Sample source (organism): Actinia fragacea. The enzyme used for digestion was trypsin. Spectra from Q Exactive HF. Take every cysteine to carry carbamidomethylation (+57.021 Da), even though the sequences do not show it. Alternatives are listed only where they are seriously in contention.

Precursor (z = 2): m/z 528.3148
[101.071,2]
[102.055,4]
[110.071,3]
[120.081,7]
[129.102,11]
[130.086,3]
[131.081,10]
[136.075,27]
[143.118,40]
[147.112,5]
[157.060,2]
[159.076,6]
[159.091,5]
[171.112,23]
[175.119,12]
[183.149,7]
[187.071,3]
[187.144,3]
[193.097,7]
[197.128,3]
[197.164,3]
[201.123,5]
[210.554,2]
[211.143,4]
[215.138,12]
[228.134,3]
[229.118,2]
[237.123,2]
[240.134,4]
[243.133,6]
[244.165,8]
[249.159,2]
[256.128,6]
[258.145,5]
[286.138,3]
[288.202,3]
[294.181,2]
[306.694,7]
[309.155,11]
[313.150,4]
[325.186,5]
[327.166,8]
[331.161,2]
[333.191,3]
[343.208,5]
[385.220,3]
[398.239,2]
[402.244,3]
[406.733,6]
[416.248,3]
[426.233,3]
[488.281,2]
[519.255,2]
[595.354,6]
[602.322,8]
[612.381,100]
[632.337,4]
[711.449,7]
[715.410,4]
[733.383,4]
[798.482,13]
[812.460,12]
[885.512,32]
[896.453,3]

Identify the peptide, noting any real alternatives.
GISSVPINLR (99%)

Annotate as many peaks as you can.
175.12	y1
288.20	y2
402.24	y3
612.38	y5
306.69	y5++
711.45	y6
798.48	y7
885.51	y8
171.11	b2
258.15	b3
385.22	y3-NH3
595.35	y5-NH3
240.13	b3-H2O
327.17	b4-H2O
426.23	b5-H2O
143.12	a2
183.15	internal PI-CO
197.13	internal VP
201.12	internal IS
211.14	internal PI
228.13	internal IN
325.19	internal PIN
Probable second peptide in the scan: LEPLNALER/2 at m/z 527.80, with b2 243.13, y4 488.28, y5 602.32, y6 715.41, y7 812.46